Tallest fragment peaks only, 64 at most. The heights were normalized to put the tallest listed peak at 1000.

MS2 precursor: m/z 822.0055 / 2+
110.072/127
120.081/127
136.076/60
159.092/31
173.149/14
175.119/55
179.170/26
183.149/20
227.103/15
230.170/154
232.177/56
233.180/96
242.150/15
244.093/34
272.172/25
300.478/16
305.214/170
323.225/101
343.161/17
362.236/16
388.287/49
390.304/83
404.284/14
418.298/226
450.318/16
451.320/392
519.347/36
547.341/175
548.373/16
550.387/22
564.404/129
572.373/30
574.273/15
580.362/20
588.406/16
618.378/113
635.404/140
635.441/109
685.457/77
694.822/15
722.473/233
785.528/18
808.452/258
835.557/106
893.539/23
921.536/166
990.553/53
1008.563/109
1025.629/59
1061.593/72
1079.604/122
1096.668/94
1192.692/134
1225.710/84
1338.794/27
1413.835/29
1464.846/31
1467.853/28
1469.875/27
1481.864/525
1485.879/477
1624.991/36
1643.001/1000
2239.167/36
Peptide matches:
1. (+304.21)-LEAW(+3.99)LSALK(+304.21)	0.90
Precursor mass error: +0.8 ppm
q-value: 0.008
Residues the ladder does not order: none
Fragment matches: imm. W at 159.092 | cleaved tag at 305.214 | a1 at 390.304 | b1 at 418.298 | y1 at 451.320 | a2 at 519.347 | b2 at 547.341 | y2 at 564.404 | b3 at 618.378 | y3 at 635.441 | y4 at 722.473 | b4 at 808.452 | y5 at 835.557 | a5 at 893.539 | b5 at 921.536 | b6-H2O at 990.553 | b6 at 1008.563 | y6 at 1025.629 | b7-H2O at 1061.593 | b7 at 1079.604 | y7 at 1096.668 | b8 at 1192.692 | y8 at 1225.710 | precursor at 1643.001

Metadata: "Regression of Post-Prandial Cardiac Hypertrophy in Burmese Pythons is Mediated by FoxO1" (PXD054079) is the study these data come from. Organism: Python bivittatus. Sample conditions: material: heart ventricle tissue; mixed: pooled feeding timepoints (TMT multiplex). The proteins had been digested by trypsin. For these measurements the instrument was Q Exactive HF-X. Multiply charged fragments may be listed at their singly charged m/z, since the data were charge-deconvoluted.